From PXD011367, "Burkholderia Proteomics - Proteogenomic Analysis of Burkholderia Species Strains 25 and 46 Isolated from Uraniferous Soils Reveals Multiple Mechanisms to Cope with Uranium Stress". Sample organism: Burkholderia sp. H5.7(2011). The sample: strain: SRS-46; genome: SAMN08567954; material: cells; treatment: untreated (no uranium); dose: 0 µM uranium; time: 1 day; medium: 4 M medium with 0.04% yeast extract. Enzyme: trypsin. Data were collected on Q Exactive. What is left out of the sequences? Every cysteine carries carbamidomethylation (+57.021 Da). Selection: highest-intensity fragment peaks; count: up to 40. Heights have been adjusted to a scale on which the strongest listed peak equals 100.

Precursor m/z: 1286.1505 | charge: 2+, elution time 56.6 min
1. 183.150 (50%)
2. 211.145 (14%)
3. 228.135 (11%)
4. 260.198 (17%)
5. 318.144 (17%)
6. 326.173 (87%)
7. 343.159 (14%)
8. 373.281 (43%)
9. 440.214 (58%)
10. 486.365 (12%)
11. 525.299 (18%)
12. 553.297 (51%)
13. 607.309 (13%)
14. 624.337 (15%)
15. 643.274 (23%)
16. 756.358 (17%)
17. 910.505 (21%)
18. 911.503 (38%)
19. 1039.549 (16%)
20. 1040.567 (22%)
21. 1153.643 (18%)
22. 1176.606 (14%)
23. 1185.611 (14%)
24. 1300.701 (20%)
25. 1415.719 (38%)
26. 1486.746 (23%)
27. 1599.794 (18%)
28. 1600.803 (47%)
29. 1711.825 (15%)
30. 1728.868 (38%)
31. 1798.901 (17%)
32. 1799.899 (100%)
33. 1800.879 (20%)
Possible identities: {"GYPIDNLAQNADFLETCYLLLK": "90%"}
Mods: only the fixed ones; Monoisotopic mass: 2570.2727 Da; Mass error: +5.4 ppm; Explained intensity: 45%; Cleavages seen: 8 of 21; Protein match: Citrate synthase (gltA, A0A118W0M6)
Identified fragments:
260.198  y2
318.144  b3
326.173  internal PID
343.159  internal IDN
373.281  y3
440.214  internal PIDN
486.365  y4
553.297  internal PIDNL
624.337  internal PIDNLA
643.274  b6-NH3
756.358  b7-NH3
910.505  y7
1039.549  y8
1599.794  y13
1798.901  y15